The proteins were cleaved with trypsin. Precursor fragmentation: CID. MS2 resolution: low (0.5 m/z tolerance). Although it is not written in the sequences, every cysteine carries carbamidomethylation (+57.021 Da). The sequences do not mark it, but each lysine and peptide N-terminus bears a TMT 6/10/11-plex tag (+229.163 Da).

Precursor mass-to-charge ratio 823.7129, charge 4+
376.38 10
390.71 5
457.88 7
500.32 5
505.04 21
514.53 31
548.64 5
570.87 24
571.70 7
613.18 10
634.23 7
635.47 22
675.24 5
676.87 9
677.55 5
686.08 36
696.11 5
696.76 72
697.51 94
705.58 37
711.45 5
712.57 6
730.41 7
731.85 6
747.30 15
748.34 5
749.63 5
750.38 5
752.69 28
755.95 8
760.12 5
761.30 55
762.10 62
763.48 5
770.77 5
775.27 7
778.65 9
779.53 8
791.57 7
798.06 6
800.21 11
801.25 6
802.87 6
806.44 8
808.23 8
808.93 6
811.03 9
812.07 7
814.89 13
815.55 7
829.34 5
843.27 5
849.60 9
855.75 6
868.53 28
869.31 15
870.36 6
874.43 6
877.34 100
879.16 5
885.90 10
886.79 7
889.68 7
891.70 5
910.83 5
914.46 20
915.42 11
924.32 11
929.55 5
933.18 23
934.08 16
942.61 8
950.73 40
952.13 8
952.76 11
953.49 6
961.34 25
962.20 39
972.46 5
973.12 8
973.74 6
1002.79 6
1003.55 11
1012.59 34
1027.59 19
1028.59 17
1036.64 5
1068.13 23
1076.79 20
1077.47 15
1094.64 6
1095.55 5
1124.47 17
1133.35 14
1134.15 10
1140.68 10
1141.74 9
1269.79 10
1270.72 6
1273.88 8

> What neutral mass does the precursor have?
3290.822 Da, from (m/z − 1.00728) × 4.

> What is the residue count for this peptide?
Residues: 27.

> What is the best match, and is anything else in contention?
VLGETANILETGETLEPAGAHLVLEEK, 90%

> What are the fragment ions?
696.76 [y11++], 761.30 [y12++], 950.73 [b16++], 686.08 [b11++], 514.53 [b8++], 868.53 [y14++], 961.34 [y16++], 933.18 [y15++], 1076.79 [y18++], 914.46 [b7], 1027.59 [b8], 747.30 [y4], 1133.35 [y19++], 915.42 [b7 isotope], 1269.79 [b10], 1140.68 [b9], 376.38 [y1], 885.90 [b15++], 755.95 [y19+++], 942.61 [y6-NH3], 730.41 [y4-NH3], 634.23 [y3], 1270.72 [b10 isotope], 748.34 [y4 isotope], 711.45 [b5-H2O]

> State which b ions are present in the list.
b7, b8, b9, b10, b11, b15 and b16.

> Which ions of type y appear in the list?
y1, y3, y4, y11, y12, y14, y15, y16, y18 and y19.

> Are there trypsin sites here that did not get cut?
Missed cleavages: none.